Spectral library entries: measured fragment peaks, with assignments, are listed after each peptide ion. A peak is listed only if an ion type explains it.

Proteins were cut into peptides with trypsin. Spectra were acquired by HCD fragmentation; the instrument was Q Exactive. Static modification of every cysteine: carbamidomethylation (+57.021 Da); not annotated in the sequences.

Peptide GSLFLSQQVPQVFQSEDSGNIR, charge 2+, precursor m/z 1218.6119
175.118,29 (y1)
240.134,26 (b3-H2O)
258.145,30 (b3)
261.159,14 (internal-LF)
288.202,14 (y2)
344.156,32 (internal-SQQ)
377.217,19 (a4)
387.200,13 (b4-H2O)
405.213,41 (b4)
457.241,16 (internal-LSQQ)
459.265,28 (y4)
490.301,28 (a5)
518.296,44 (b5)
546.299,79 (y5)
587.319,19 (b6-H2O)
605.325,25 (b6)
661.325,37 (y6)
715.376,25 (b7-H2O)
733.386,25 (b7)
738.856,15 (y13^2)
790.367,18 (y7)
843.434,32 (b8-H2O)
861.445,65 (b8)
877.398,68 (y8)
942.503,95 (b9-H2O)
960.512,144 (b9)
1005.458,58 (y9)
1152.525,132 (y10)
1251.593,42 (y11)
1284.694,21 (b12)
1379.659,19 (y12)
1458.696,18 (y13-H2O)
1459.687,33 (y13-NH3)
1476.704,1000 (y13)
1575.773,136 (y14)
1686.814,26 (y15-NH3)
1703.834,64 (y15)
1814.870,16 (y16-NH3)
1831.890,28 (y16)
1918.929,67 (y17)
Probability correct: 99%